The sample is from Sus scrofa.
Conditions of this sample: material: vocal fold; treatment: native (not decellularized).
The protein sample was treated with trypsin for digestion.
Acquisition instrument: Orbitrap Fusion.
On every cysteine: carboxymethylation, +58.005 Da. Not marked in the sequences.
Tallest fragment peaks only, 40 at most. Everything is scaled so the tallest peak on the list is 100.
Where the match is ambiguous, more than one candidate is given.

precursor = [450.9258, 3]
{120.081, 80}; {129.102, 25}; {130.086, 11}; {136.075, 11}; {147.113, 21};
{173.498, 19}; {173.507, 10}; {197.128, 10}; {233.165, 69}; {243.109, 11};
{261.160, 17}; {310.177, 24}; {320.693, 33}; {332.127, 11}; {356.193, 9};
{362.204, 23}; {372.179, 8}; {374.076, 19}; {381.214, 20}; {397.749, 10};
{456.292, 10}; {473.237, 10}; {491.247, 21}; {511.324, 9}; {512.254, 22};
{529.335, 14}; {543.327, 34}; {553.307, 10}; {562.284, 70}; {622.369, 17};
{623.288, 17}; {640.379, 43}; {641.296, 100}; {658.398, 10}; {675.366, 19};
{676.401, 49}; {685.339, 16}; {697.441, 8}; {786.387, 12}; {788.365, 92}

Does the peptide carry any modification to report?
The answer is no.

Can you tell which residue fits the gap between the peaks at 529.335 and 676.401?
It works out to 147.066, which fits phenylalanine (F) (residue mass 147.068).

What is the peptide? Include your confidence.
KLLSSFLAESQK
Confidence: almost certain

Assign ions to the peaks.
y1: 147.11
y3: 362.20
y4: 491.25
y5: 562.28
y6: 675.37
b5: 529.34
b6: 676.40
y1-H2O: 129.10
y1-NH3: 130.09
y4-H2O: 473.24
b5-H2O: 511.32
b6-H2O: 658.40
Imm-F: 120.08
Probable co-eluting peptide: NQLEEVPSALPR (3+, m/z 451.58): b2 243.11, b3 356.19, y4 456.29, y5 543.33, y6 640.38